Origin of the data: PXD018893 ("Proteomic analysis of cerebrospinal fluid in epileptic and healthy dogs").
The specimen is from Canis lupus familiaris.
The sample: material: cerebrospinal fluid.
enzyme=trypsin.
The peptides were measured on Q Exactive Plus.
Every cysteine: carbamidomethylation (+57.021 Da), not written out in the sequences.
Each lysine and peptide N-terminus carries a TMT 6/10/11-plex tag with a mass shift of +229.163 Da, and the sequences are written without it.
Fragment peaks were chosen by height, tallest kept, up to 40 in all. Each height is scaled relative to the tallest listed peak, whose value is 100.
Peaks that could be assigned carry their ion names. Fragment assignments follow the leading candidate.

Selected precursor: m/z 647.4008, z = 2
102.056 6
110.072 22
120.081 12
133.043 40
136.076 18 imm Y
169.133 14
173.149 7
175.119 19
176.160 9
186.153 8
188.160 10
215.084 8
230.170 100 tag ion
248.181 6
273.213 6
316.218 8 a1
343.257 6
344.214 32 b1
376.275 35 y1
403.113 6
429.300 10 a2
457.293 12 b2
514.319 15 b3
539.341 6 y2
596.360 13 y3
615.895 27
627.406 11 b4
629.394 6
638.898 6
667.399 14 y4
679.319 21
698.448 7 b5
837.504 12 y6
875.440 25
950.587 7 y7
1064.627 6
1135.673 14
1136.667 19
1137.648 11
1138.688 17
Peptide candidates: {"NLGLAGYK": "confident"}
Modified residues: only the fixed ones
Chemical formula: C54[13C]8H102N12[15N]2O15
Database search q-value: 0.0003
Observed mass: 1292.787 Da